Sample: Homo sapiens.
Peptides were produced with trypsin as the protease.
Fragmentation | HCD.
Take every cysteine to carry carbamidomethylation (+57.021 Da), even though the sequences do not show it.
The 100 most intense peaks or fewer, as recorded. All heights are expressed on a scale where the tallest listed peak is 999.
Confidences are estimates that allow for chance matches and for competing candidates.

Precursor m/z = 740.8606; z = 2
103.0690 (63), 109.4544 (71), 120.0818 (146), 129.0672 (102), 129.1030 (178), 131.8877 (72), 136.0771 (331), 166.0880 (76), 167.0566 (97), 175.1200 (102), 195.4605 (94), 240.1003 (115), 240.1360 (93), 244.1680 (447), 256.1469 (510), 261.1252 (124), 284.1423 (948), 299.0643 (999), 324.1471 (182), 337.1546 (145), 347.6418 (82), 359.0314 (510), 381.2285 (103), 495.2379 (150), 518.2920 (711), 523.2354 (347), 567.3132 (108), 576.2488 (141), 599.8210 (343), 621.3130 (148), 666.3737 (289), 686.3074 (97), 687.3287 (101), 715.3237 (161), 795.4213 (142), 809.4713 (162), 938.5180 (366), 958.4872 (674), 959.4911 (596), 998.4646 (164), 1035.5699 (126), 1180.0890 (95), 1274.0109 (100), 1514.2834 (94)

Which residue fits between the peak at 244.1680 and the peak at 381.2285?
Subtraction gives 137.0605, which matches the residue mass of histidine (H) (137.0589).

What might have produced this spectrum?
[-17.0265]-QQPWYEVWHPK
Assignment confidence: firm, 99%

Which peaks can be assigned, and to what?
y1-H2O: 129.1030
imm Y: 136.0771
b2: 240.1003
y2: 244.1680
b3: 337.1546
y3: 381.2285
a4: 495.2379
b4: 523.2354
y4: 567.3132
internal PWYE: 576.2488
y9++: 621.3130
y5: 666.3737
y6: 795.4213
y7: 958.4872
y7 isotope: 959.4911

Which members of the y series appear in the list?
y2, y3, y4, y5, y6, y7 and y9.